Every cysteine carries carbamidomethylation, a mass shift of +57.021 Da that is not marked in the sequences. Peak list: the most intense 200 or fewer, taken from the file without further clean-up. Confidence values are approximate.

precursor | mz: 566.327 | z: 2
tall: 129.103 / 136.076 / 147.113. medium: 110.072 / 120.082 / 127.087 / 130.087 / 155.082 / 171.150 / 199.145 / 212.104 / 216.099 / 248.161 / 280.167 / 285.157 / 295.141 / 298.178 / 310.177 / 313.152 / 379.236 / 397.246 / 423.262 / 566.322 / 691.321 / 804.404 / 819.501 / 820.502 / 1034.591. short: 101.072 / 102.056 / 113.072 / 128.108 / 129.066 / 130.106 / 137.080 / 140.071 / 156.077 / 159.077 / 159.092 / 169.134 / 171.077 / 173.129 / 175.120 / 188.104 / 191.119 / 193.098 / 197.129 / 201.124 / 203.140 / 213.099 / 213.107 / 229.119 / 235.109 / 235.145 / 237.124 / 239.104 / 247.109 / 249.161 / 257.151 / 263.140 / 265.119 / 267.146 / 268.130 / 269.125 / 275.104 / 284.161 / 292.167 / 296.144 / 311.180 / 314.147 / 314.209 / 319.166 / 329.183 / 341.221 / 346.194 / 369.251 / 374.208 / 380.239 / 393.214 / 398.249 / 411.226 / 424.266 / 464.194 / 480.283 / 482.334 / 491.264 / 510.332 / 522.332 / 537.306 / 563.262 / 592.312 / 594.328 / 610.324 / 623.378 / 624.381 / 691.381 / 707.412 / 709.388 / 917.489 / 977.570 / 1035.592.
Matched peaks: 127.087 is a(2) | 129.103 is y(1)-18 | 130.087 is y(1)-17 | 130.106 is y(1)-18 M+1 | 136.076 is imm(Y) | 137.080 is imm(Y) M+1 | 147.113 is y(1) | 155.082 is b(2) | 159.077 is internal-GT | 169.134 is internal-PV-28 | 173.129 is internal-VT-28 | 197.129 is internal-PV | 201.124 is internal-VT | 212.104 is b(3) | 213.107 is b(3) M+1 | 216.099 is internal-GGT | 280.167 is internal-TPV-18 | 285.157 is a(4) | 292.167 is y(2)-18 | 295.141 is b(4)-18 | 296.144 is b(4)-18 M+1 | 298.178 is internal-TPV | 310.177 is y(2) | 311.180 is y(2) M+1 | 313.152 is b(4) | 314.209 is internal-TVI | 397.246 is internal-PVTV | 398.249 is internal-PVTV M+1 | 423.262 is y(3) | 424.266 is y(3) M+1 | 480.283 is y(9)-18^2 | 491.264 is b(6)-18 | 510.332 is internal-PVTVI | 522.332 is y(4) | 592.312 is b(7)-18 | 610.324 is b(7) | 623.378 is y(5) | 624.381 is y(5) M+1 | 691.381 is b(8)-18 | 709.388 is b(8) | 819.501 is y(7) | 820.502 is y(7) M+1 | 977.570 is y(9) | 1034.591 is y(10) | 1035.592 is y(10) M+1
Interpretation: PGGTPVTVIYK
Confidence in the match: 99%
Modified residues: none
Elemental formula: C53H86N12O15
Intensity explained: 64%
Backbone bonds with an ion: 9 of 10
Taxon: Equus caballus
Residues whose order the peaks leave open: P5-V6

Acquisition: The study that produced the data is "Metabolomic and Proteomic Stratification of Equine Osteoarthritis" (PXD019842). The sample was prepared from Equus caballus. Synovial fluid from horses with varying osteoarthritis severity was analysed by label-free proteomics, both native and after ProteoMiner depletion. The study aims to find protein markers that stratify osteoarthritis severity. Conditions of this sample: material: synovial fluid; extract: ProteoMiner depleted. The sample was digested using trypsin. The instrument was Q Exactive.